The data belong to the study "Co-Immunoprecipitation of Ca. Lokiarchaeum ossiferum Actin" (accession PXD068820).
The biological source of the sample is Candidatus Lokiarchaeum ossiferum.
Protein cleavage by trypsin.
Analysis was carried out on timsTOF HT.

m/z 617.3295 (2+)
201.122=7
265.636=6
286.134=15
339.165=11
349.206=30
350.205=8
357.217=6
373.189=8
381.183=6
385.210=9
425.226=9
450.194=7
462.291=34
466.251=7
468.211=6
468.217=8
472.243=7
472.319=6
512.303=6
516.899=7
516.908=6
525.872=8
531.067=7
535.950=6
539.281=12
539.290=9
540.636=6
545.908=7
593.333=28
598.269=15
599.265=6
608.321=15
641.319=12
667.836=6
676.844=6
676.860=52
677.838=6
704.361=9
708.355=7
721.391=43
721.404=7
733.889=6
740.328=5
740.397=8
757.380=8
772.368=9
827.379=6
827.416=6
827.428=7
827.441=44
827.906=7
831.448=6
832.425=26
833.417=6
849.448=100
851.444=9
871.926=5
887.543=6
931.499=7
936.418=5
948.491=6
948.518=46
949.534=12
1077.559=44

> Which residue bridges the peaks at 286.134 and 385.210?
With a residue mass of 99.068, valine (V) matches the gap of 99.076.

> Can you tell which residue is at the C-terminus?
Residue: lysine (K).

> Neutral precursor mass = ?
With 1.00728 as the proton mass, (m/z − 1.00728) × 2 = 1232.644 Da.

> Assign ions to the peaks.
286.134 [b3], 349.206 [y3], 373.189 [int(QMI)], 385.210 [b4], 425.226 [y7++], 462.291 [y4], 466.251 [y8-NH3++], 539.281 [y9++], 593.333 [y5], 608.321 [p-H2O++], 641.319 [b6], 704.361 [y6-NH3], 721.391 [y6], 772.368 [b7], 831.448 [y7-H2O], 832.425 [y7-NH3], 849.448 [y7], 931.499 [y8-NH3], 948.518 [y8], 1077.559 [y9]

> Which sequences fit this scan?
GVEVQQMITTK (0.99)

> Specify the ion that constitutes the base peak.
The m/z 849.448 peak is y7, meaning the last 7 residues (QQMITTK), charge 1+.

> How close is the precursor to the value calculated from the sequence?
Theoretical m/z = 617.3290, thus error = +0.8 ppm.

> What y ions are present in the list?
y3, y4, y5, y6, y7, y8 and y9.

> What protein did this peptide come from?
Acetate--CoA ligase [ADP-forming] I (NEF87_001703, A0ABY6HPG9), residues 582 to 592.